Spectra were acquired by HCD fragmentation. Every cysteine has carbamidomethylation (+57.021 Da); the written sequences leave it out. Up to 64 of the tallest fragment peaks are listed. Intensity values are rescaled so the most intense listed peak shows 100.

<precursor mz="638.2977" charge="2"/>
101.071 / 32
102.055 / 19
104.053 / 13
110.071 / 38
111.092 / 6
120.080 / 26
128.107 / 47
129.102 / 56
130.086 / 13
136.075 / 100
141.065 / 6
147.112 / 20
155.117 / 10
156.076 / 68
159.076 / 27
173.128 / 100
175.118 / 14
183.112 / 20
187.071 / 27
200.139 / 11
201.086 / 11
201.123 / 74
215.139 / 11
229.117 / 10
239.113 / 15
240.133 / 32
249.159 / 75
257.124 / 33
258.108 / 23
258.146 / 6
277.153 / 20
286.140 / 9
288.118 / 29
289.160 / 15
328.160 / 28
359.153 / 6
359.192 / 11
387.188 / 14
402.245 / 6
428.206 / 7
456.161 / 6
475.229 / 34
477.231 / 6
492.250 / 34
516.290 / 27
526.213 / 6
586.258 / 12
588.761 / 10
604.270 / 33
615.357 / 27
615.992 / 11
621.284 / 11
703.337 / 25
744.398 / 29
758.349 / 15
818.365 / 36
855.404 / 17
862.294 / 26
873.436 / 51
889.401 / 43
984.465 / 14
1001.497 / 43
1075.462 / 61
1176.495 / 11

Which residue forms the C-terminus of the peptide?
The residue is histidine (H).

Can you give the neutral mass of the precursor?
1274.581 Da, obtained as 2 × (m/z − 1.00728).

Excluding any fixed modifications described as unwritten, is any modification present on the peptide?
No.

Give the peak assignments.
ion	m/z
y1	156.076
y2	257.124
y3	328.160
y4	475.229
y5	604.270
y6	703.337
y7	818.365
y8	889.401
y10	1075.462
y11^2	588.761
b2	201.123
b3	258.146
b4	387.188
y2-18	239.113
y5-18	586.258
b2-18	183.112
b3-18	240.133
a2	173.128
a4	359.192
internal TG-18	141.065
internal TG	159.076
internal GE	187.071
internal EA	201.086
internal VE	229.117
internal GEA	258.108
internal ADV	286.140
internal TGE	288.118
internal TGEA	359.153
E immonium	102.055
H immonium	110.071
F immonium	120.080

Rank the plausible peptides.
  VTGEADVEFATH (99%)

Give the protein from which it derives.
Heterogeneous nuclear ribonucleoprotein H (HNRNPH1, P31943), residues 327 to 338; number of other genes with the same peptide: 2.